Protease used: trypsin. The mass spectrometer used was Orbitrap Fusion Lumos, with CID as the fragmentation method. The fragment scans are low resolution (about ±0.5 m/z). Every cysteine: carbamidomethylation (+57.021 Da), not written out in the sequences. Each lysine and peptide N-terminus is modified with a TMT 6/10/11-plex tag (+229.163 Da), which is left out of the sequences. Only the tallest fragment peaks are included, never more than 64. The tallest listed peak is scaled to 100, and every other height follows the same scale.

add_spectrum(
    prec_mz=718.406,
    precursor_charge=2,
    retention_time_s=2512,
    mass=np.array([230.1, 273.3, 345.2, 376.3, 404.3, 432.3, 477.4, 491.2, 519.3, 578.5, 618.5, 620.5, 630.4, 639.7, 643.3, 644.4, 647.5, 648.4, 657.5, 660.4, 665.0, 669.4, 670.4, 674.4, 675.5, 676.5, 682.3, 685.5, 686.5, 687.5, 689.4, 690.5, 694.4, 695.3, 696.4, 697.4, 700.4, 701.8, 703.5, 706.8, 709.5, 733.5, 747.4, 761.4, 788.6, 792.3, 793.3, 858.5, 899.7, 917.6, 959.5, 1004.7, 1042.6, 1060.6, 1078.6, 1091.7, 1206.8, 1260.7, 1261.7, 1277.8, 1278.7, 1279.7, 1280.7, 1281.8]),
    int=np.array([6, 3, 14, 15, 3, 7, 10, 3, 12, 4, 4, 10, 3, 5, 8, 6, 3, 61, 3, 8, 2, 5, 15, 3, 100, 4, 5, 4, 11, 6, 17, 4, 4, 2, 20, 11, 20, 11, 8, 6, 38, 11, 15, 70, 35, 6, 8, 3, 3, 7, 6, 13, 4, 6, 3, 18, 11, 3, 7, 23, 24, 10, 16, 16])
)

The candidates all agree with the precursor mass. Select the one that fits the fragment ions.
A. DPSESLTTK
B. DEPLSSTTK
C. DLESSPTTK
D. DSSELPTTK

The answer is D. b and y ions matched: 8 for A, 9 for B, 11 for C and 16 for D.

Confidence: 0.99
Ions assigned: y1 = 376.3, y2 = 477.4, y3 = 578.5, y4 = 675.5, y5 = 788.6, y6 = 917.6, y7 = 1004.7, y8 = 1091.7, b1 = 345.2, b2 = 432.3, b3 = 519.3, b4 = 648.4, b5 = 761.4, b6 = 858.5, b7 = 959.5, b8 = 1060.6, y4-H2O = 657.5, y6-H2O = 899.7, b4-H2O = 630.4, b8-H2O = 1042.6, a2 = 404.3, a5 = 733.5, p-H2O^2 = 709.5, y4 M+1 = 676.5